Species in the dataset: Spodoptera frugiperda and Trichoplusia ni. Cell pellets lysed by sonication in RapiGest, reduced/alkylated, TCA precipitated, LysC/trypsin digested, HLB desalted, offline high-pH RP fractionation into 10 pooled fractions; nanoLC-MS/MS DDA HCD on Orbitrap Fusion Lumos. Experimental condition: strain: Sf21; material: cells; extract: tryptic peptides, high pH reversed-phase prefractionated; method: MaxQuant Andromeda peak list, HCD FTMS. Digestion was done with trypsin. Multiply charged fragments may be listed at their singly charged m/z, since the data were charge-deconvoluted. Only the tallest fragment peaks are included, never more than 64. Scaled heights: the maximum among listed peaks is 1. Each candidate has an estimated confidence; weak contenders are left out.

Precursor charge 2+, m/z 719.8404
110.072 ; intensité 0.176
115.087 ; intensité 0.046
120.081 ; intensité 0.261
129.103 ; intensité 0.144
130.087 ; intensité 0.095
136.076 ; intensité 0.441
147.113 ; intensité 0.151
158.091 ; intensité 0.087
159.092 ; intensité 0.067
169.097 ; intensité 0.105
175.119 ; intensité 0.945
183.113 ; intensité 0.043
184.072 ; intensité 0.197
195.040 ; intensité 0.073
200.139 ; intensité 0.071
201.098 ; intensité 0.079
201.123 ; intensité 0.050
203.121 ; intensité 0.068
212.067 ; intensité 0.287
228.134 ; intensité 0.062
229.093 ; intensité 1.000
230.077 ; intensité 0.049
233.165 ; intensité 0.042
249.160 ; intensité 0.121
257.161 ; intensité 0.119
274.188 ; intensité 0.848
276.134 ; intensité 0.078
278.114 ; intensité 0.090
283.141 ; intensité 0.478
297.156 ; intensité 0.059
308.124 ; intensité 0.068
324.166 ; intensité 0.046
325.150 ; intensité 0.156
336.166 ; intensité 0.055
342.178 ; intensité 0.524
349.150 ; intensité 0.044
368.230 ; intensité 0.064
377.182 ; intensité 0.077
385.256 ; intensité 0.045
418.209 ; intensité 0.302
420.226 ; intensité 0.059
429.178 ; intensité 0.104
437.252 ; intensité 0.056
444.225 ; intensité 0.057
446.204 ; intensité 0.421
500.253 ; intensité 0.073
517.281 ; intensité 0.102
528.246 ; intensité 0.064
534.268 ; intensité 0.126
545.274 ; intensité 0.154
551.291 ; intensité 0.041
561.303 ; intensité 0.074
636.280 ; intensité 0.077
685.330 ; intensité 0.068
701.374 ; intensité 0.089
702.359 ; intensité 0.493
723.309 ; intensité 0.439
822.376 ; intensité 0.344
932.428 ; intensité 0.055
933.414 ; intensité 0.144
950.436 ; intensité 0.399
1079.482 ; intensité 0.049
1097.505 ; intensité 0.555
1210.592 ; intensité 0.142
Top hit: NNLFQVSC(+57.02)SDVR (0.99)
Modifications: carbamidomethylation on C8; Formula: C59H95N19O21S; Calculated monoisotopic mass: 1437.6671 Da; Precursor error: -0.6 ppm; Cleavages seen: 8 of 11; Observed mass: 1437.666 Da; Order taken from the database: C8-D10
Fragment ions: 175.12 -> y1 | 274.19 -> y2 | 636.28 -> y5 | 723.31 -> y6 | 822.38 -> y7 | 950.44 -> y8 | 1097.51 -> y9 | 1210.59 -> y10 | 229.09 -> b2 | 342.18 -> b3 | 158.09 -> y1-NH3 | 257.16 -> y2-NH3 | 932.43 -> y8-H2O | 933.41 -> y8-NH3 | 212.07 -> b2-NH3 | 324.17 -> b3-H2O | 325.15 -> b3-NH3 | 201.10 -> a2 | 200.14 -> internal NL-CO | 228.13 -> internal NL | 276.13 -> internal FQ | 120.08 -> immonium F